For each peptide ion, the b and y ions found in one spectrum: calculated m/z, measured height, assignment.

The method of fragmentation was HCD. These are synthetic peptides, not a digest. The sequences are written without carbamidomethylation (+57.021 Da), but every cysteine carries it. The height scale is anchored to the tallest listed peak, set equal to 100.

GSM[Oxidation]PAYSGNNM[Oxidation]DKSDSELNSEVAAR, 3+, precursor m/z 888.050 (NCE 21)
292.096=15 (b3)
460.186=5 (b5)
623.249=8 (b6)
746.379=5 (y7)
794.306=3 (b15²⁺)
834.381=3 (y15²⁺)
859.463=3 (y8)
958.885=3 (b18²⁺)
976.934=10 (y18²⁺)
1020.450=31 (y19²⁺)
1101.982=18 (y20²⁺)
1137.501=5 (y21²⁺)
1186.027=100 (y22²⁺)

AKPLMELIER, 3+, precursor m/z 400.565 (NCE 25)
175.119=24 (y1)
200.139=12 (b2)
209.126=7 (y3²⁺)
265.668=8 (y4²⁺)
271.162=2 (b5²⁺)
304.162=51 (y2)
335.683=5 (b6²⁺)
392.225=2 (b7²⁺)
410.276=13 (b4)
417.246=100 (y3)
500.778=10 (y8²⁺)
530.330=68 (y4)
541.317=13 (b5)
564.826=3 (y9²⁺)
659.372=47 (y5)
670.359=26 (b6)
783.443=9 (b7)
790.413=12 (y6)
903.497=5 (y7)
1000.550=1 (y8)

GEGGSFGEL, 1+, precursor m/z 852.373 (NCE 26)
132.102=1 (y1)
187.071=25 (b2)
244.093=16 (b3)
261.145=14 (y2)
301.114=14 (b4)
318.166=16 (y3)
388.146=26 (b5)
465.234=85 (y4)
535.215=96 (b6)
552.266=23 (y5)
592.236=33 (b7)
609.288=8 (y6)
666.309=56 (y7)
721.279=100 (b8)
795.352=3 (y8)

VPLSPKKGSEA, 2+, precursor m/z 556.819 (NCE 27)
197.128=9 (b2)
310.213=6 (b3)
397.245=7 (b4)
402.217=3 (y8²⁺)
458.759=5 (y9²⁺)
491.246=2 (y5)
507.285=100 (y10²⁺)
512.295=8 (b10²⁺)
716.394=17 (y7)
803.426=17 (y8)
894.541=1 (b9)
916.510=19 (y9)
1013.563=6 (y10)

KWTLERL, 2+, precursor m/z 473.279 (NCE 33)
132.102=39 (y1)
288.203=9 (y2)
315.182=7 (b2)
407.732=4 (b6²⁺)
416.229=4 (b3)
417.246=15 (y3)
530.330=16 (y4)
631.377=100 (y5)
814.457=4 (b6)
817.457=85 (y6)

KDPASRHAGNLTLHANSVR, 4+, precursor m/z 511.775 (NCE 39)
175.119=56 (y1)
181.113=3 (y3²⁺)
244.129=16 (b2)
266.152=1 (y7³⁺)
274.187=3 (y2)
341.182=2 (b3)
342.183=62 (y6²⁺)
361.219=8 (y3)
383.204=2 (b11³⁺)
398.725=8 (y7²⁺)
449.249=6 (y8²⁺)
475.262=34 (y4)
517.760=10 (b10²⁺)
544.961=2 (y15³⁺)
546.299=100 (y5)
568.640=7 (y16³⁺)
574.302=4 (b11²⁺)
591.323=3 (y11²⁺)
600.991=36 (y17³⁺)
624.826=7 (b12²⁺)
639.333=7 (y18³⁺)
681.368=4 (b13²⁺)
683.358=76 (y6)
796.442=29 (y7)
816.938=6 (y15²⁺)
852.456=6 (y16²⁺)
897.490=14 (y8)

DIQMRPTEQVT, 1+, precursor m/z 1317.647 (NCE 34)
120.066=1 (y1)
229.118=18 (b2)
347.193=3 (y3)
357.177=72 (b3)
476.235=2 (y4)
488.217=11 (b4)
644.318=89 (b5)
674.336=52 (y6)
830.437=8 (y7)
842.419=6 (b7)
961.477=10 (y8)
971.461=47 (b8)
1089.536=5 (y9)
1099.520=17 (b9)
1198.589=28 (b10)
1202.620=100 (y10)